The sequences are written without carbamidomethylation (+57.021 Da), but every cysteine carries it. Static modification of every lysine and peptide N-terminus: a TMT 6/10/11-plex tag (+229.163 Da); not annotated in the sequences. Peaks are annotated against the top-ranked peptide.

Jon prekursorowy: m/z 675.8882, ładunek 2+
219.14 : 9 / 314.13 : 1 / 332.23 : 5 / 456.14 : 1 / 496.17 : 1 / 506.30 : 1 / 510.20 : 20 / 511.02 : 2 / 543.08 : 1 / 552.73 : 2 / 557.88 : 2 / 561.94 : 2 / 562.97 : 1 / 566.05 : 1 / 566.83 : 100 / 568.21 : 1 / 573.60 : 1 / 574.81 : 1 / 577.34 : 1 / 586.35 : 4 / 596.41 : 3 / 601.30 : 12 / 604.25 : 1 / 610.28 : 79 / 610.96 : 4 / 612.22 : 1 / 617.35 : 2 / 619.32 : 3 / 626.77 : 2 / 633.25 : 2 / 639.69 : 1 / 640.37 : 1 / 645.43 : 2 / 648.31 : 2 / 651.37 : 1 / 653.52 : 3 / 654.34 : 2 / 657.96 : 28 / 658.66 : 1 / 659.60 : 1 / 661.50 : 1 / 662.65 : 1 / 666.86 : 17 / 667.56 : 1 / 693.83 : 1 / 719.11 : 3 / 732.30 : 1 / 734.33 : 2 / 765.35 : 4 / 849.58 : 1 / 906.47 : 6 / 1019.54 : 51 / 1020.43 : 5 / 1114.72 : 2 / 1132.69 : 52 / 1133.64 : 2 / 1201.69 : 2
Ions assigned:
219.14 y2
332.23 y3
619.32 b3
906.47 b6
1019.54 b7
1132.69 b8
601.30 b3-18
1201.69 b9-18
666.86 prec-18^2
1020.43 b7+i
1133.64 b8+i
Proposed peptide: IYIDDGLISL
Est. probability: 99%
Modifications: only the fixed ones
Elemental formula: C60[13C]4H104N11[15N]O19
Calculated mass: 1349.7645 Da
Error: -2.0 ppm
Explained intensity: 36%
Bond coverage: 4 of 9
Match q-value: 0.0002
Protein match: Pyruvate kinase PKLR (Pklr, P12928)
Organism: Rattus norvegicus

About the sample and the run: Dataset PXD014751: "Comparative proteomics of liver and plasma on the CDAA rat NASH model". Biological source: Rattus norvegicus. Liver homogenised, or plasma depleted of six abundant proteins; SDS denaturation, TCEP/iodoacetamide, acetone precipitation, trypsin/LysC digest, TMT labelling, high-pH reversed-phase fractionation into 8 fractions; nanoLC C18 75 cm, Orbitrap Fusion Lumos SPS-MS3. The sample: strain: Han Wistar (RjHan:WI); time: 12 weeks on diet; diet: CDAA and CSAA animals mixed in one TMT plex. For digestion, trypsin was used. MS/MS on Orbitrap Fusion Lumos, fragmentation by CID. Fragment masses are of low resolution, good to about 0.5 m/z.